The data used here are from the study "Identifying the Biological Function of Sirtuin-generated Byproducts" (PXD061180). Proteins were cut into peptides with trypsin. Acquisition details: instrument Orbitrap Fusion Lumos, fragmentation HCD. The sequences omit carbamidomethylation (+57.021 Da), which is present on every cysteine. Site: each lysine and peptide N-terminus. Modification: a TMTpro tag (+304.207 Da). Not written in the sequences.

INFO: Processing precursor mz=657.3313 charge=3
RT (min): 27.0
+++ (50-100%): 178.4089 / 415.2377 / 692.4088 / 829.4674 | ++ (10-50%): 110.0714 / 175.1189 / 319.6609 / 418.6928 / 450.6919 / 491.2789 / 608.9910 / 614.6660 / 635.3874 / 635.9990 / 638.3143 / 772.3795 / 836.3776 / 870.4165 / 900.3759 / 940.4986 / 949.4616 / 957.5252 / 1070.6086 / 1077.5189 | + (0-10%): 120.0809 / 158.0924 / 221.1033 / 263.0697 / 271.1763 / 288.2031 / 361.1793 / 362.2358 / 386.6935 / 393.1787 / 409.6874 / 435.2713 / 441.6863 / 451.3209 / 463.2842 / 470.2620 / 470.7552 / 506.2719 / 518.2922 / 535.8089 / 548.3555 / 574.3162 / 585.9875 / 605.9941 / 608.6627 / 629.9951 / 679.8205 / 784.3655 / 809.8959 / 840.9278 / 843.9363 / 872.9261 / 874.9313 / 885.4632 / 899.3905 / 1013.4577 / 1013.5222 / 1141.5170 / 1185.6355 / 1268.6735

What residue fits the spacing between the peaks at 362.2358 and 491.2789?
The gap comes to 129.0431. The residue that fits is glutamate (E), residue mass 129.0426.

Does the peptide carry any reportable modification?
Yes, the following: oxidation on M3 and oxidation on M4.

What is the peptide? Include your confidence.
GEM[+15.9949]M[+15.9949]DLQHGSLFLR (confidence 99%)

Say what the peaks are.
  110.0714 imm(H)
  120.0809 imm(F)
  158.0924 y1-17
  175.1189 y1
  263.0697 internal-M[+15.9949]D
  271.1763 y2-17
  288.2031 y2
  362.2358 b1
  415.2377 y7^2+
  435.2713 y3
  463.2842 a2
  470.2620 y8-18^2+
  470.7552 y8-17^2+
  491.2789 b2
  535.8089 y9^2+
  548.3555 y4
  574.3162 b3-64
  635.3874 y5
  635.9990 prec-64^3+
  638.3143 b3
  692.4088 y6
  829.4674 y7
  836.3776 b5-64
  900.3759 b5
  940.4986 y8-17
  949.4616 b6-64
  957.5252 y8
  1013.4577 b6
  1070.6086 y9
  1077.5189 b7-64
  1141.5170 b7
  1185.6355 y10
  1268.6735 y11-64

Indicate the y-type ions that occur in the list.
y1, y2, y3, y4, y5, y6, y7, y8, y9 and y10.

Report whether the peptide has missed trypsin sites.
No.